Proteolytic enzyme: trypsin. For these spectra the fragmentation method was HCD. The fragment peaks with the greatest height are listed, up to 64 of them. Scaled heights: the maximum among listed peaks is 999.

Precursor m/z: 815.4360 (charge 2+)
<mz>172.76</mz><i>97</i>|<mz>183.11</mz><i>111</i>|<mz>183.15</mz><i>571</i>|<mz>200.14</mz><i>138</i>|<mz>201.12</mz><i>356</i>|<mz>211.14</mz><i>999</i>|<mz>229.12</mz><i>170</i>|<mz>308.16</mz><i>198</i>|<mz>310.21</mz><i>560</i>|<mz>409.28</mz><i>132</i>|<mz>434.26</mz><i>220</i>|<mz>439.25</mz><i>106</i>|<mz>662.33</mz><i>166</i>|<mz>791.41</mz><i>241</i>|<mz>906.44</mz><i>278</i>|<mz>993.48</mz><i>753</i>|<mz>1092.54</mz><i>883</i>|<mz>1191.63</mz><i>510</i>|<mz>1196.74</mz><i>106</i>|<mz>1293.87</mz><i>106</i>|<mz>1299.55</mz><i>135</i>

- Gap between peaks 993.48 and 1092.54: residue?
  A gap of 99.06 fits valine (V), residue mass 99.07.

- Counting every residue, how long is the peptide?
  Number of residues: 15.

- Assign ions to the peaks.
  183.15 -> int PL-CO, 201.12 -> a2, 211.14 -> int PL, 229.12 -> b2, 308.16 -> b3-H2O, 310.21 -> int VPL, 409.28 -> int VPLV, 434.26 -> y4, 439.25 -> b4, 791.41 -> y7, 906.44 -> y8, 993.48 -> y9, 1092.54 -> y10, 1191.63 -> y11

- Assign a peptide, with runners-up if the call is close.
  EVPLVVSN(deam)DIESLSK, almost certain

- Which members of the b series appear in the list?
  b2 and b4.